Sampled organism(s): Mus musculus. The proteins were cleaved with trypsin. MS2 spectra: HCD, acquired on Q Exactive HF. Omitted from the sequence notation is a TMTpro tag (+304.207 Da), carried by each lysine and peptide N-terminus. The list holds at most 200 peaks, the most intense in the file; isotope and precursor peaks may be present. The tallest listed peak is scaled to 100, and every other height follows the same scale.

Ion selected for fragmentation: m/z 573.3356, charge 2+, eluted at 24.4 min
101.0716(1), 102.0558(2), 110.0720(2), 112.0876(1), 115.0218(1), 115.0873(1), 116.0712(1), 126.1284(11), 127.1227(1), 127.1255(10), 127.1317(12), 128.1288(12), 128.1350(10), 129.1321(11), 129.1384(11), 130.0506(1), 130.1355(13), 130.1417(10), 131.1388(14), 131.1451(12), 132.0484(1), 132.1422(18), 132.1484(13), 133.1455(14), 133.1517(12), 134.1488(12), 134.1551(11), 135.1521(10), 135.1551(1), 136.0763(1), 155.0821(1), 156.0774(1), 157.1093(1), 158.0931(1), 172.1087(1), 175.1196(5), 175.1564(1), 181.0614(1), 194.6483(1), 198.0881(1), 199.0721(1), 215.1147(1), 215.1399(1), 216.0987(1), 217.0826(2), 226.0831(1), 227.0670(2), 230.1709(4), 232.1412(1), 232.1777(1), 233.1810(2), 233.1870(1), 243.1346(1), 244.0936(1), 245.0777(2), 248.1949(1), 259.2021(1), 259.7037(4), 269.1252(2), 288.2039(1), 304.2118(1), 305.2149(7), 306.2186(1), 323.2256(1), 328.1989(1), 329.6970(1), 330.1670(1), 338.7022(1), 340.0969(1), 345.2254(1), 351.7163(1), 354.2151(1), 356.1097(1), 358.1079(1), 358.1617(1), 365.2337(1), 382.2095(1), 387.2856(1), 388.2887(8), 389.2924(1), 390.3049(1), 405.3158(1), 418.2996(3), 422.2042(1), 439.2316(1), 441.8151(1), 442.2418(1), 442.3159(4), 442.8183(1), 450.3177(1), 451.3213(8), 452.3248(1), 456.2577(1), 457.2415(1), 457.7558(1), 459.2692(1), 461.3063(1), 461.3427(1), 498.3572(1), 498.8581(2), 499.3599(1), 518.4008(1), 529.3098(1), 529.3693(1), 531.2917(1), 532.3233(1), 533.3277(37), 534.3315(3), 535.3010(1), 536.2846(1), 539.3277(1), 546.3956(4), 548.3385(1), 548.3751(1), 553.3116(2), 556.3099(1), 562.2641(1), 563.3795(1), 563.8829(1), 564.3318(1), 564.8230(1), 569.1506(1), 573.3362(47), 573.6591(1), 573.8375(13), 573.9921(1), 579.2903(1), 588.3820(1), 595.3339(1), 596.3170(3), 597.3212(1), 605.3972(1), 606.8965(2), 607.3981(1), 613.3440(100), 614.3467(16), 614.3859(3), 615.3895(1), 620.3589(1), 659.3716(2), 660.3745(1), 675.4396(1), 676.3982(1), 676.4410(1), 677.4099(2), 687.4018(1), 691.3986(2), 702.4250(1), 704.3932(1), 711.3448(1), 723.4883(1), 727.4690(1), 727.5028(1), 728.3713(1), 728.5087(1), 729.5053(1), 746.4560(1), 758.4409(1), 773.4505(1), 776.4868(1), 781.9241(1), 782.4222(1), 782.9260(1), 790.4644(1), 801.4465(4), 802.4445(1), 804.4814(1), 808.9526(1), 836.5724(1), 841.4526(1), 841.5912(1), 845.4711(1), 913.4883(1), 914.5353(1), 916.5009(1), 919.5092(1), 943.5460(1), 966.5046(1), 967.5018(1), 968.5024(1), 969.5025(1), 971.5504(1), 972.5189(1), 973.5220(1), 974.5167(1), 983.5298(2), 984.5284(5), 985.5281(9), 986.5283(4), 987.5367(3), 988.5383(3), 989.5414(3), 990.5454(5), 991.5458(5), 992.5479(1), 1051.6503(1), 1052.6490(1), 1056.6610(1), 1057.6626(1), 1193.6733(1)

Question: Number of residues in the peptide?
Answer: 8 residues.

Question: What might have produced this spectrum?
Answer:
1. IDPGNLGR (0.99)

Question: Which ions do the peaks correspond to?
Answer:
immonium R-NH3	112.0876
tag reporter	126.1284
tag reporter	127.1227
tag reporter	127.1255
tag reporter	127.1317
tag reporter	128.1288
tag reporter	128.1350
tag reporter	129.1321
tag reporter	129.1384
tag reporter	130.1355
tag reporter	130.1417
tag reporter	131.1388
tag reporter	131.1451
tag reporter	132.1422
tag reporter	132.1484
tag reporter	133.1455
tag reporter	133.1517
tag reporter	134.1488
tag reporter	134.1551
tag reporter	135.1521
tag reporter	135.1551
int. PG	155.0821
y1-H2O	157.1093
y1-NH3	158.0931
y1	175.1196
y2-NH3	215.1147
y2	232.1412
int. PGN	269.1252
cleaved tag	305.2149
cleaved tag isotope	306.2186
y3-NH3	328.1989
y3	345.2254
int. PGNL	382.2095
a1	390.3049
b1	418.2996
int. PGNLG	439.2316
y4-NH3	442.2418
y4	459.2692
b2	533.3277
b2 isotope	534.3315
prec-H2O 2+	564.3318
prec-NH3 2+	564.8230
prec 2+	573.3362
prec 2+ isotope	573.8375
y6-NH3	596.3170
y6-NH3 isotope	597.3212
y6	613.3440
y6 isotope	614.3467
b4	687.4018
y7-NH3	711.3448
y7	728.3713
a5	773.4505
b5	801.4465
b5 isotope	802.4445
b6	914.5353
b7	971.5504
Another precursor seems to contribute: SLDAIPDNHK [z=3] - y1 451.3213, y2 588.3820, b3 620.3589, b4 691.3986, y3 702.4250, b5 804.4814